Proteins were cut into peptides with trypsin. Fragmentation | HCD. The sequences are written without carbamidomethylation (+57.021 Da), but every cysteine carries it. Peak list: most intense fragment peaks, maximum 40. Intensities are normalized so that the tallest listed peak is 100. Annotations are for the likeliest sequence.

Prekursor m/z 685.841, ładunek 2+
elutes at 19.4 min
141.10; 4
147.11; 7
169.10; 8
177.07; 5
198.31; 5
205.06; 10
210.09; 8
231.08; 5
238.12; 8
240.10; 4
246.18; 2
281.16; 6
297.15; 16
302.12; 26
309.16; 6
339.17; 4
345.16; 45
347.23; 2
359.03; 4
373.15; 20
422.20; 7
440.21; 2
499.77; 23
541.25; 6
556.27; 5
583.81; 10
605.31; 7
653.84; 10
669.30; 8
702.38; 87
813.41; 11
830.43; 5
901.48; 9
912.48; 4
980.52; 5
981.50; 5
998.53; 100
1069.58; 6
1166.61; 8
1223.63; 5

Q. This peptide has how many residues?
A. The peptide is 14 residues long.

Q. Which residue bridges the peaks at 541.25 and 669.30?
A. The match is glutamine (Q): gap 128.05, residue mass 128.06.

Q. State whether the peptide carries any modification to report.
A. Yes; oxidation on M1.

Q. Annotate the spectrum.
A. y1 +K (147.11), y2 +V (246.18), y7 (702.38), y8 +Q (830.43), y9 +A (901.48), y10 +P (998.53), y10(2+) (499.77), y11 +A (1069.58), y12 +P (1166.61), y12(2+) (583.81), y13 +G (1223.63), b2 +M(ox)G (205.06), b3 +P (302.12), b4 +A (373.15), b6 +PA (541.25), b7 +Q (669.30), y8-NH3 (813.41), y10-H2O (980.52), y10-NH3 (981.50), b3-CH4SO (238.12), b4-CH4SO (309.16), a2 (177.07), a4 (345.16), p-CH4SO(2+) (653.84), internal PA-CO (141.10), internal PA (169.10), internal PAQ (297.15), internal PGTSNV (556.27)

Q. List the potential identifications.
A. M(ox)GPAPAQPGTSNVK
Chance of being right: 0.99